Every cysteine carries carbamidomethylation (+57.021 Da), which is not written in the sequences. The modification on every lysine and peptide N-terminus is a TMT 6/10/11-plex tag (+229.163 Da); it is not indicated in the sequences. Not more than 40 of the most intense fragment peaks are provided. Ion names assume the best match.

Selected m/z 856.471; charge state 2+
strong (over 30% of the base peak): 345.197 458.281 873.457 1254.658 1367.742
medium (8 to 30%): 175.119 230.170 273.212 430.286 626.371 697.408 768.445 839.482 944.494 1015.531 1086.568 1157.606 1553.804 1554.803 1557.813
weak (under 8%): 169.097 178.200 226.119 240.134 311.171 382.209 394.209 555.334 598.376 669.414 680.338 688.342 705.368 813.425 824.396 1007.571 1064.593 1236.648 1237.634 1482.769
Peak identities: y1 (175.119); y7 (705.368); y9 (873.457); y10 (944.494); y11 (1015.531); y12 (1086.568); y13 (1157.606); y14 (1254.658); y15 (1367.742); b1 (345.197); b2 (458.281); b3 (555.334); b4 (626.371); b5 (697.408); b6 (768.445); b7 (839.482); b9 (1007.571); b10 (1064.593); y7-NH3 (688.342); y14-H2O (1236.648); y14-NH3 (1237.634); a2 (430.286); a4 (598.376); a5 (669.414); int. PA (169.097); int. PAG (226.119); int. PAA (240.134); int. PAAA (311.171); int. PAAAA (382.209); int. PAGPA (394.209); whole tag (230.170)
Interpretation: DLPAAAAPAGPASFAR [0.99]
PTMs: only the fixed ones; Calculated monoisotopic mass: 1710.9256 Da; Matched intensity: 87%; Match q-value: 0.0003; Observed mass: 1710.927 Da

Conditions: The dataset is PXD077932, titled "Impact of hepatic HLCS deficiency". Organism: Mus musculus. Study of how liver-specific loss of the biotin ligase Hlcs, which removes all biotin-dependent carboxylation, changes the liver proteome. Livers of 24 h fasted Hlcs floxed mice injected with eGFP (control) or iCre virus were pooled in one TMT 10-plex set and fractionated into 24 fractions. Conditions of this sample: run type: fraction series; material: liver; genotype: Hlcs floxed; time: 24 h fasted; tmt mix: eGFP-injected control and iCre-injected Hlcs liver knockout; fraction: 14. Peptides were produced with trypsin as the protease. The fragmentation method was HCD, and the measurements were made on Orbitrap Fusion Lumos.